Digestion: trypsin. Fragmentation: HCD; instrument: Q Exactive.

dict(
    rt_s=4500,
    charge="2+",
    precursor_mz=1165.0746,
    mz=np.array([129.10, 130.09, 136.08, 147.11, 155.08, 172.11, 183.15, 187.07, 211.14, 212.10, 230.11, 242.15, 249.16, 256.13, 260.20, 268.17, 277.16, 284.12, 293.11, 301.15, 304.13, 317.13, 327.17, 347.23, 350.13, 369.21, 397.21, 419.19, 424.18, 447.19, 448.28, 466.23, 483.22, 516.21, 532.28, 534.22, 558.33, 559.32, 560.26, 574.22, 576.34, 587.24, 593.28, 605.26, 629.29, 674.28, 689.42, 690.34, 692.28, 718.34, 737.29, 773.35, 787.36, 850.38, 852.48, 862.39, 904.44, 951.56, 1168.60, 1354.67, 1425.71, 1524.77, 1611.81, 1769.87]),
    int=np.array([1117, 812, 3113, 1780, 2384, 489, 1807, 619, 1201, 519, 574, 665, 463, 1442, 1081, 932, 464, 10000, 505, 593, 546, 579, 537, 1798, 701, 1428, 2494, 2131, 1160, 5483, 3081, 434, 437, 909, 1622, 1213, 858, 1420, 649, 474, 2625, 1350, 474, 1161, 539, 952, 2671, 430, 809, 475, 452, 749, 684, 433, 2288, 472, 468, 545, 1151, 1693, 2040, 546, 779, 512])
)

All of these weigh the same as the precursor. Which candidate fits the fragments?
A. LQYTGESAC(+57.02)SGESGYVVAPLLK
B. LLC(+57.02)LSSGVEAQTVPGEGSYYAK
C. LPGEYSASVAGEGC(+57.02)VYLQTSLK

Option C: LPGEYSASVAGEGC(+57.02)VYLQTSLK. For the b and y ions, the match counts are 3 for A, 1 for B and 19 for C.

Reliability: very high
Matched peaks: y1 (147.11); y2 (260.20); y3 (347.23); y4 (448.28); y5 (576.34); y6 (689.42); y7 (852.48); y8 (951.56); y10 (1168.60); y12 (1354.67); y13 (1425.71); y14 (1524.77); y15 (1611.81); y17 (1769.87); b2 (211.14); b3 (268.17); b4 (397.21); b7 (718.34); b9 (904.44); y1-H2O (129.10); y1-NH3 (130.09); y5-H2O (558.33); b6-H2O (629.29); b8-H2O (787.36); a2 (183.15); a4 (369.21); internal PG (155.08); internal GE (187.07); internal QT-H2O (212.10); internal QT (230.11); internal LQ (242.15); internal YL-CO (249.16); internal YL (277.16); internal PGE (284.12); internal EY (293.11); internal GEY (350.13); internal PGEY (447.19); internal PGEYS (534.22); internal PGEYSA (605.26); immonium Y (136.08)